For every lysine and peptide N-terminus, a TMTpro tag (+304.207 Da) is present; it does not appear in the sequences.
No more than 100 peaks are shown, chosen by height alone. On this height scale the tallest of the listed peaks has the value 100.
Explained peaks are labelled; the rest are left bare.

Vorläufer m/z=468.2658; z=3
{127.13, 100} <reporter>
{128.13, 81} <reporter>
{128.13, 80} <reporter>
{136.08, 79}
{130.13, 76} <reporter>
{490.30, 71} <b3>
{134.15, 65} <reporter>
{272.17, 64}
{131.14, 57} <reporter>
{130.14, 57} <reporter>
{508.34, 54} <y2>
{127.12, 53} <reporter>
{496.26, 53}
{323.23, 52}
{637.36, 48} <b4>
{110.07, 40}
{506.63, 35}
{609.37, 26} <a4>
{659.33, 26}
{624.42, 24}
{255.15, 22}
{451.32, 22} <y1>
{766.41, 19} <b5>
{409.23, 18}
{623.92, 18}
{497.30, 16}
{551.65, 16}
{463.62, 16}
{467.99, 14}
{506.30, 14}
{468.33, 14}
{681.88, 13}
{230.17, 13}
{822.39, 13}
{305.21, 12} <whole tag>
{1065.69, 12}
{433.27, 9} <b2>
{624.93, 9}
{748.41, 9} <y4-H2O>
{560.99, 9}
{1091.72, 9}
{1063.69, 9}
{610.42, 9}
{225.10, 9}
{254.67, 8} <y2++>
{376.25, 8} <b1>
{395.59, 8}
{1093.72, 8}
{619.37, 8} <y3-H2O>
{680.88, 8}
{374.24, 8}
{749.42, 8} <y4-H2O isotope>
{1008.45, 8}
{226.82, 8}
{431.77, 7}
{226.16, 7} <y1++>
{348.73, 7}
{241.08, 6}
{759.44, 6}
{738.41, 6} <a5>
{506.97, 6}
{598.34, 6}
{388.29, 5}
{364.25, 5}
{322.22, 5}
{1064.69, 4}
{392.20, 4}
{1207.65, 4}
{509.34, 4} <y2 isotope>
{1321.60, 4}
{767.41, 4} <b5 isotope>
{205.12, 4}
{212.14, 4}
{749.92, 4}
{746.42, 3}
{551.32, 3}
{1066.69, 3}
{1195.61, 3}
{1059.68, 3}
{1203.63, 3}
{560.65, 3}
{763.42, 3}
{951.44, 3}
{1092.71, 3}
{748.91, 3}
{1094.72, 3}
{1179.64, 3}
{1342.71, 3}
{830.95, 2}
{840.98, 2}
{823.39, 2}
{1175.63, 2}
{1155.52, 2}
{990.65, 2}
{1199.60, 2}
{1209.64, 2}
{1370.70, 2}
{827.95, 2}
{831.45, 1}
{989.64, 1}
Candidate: AGGFEEGK [0.99]
Mods: only the fixed ones; Elemental formula: C50[13C]14H101N11[15N]4O19; Precursor mass error: +0.5 ppm; Intensity explained: 52%; Bonds covered: 7 of 7; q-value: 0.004; Observed mass: 1401.776 Da; Order not fixed by the main ion series: none

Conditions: Enzymatic digestion was performed using trypsin. Instrument = Orbitrap Fusion Lumos.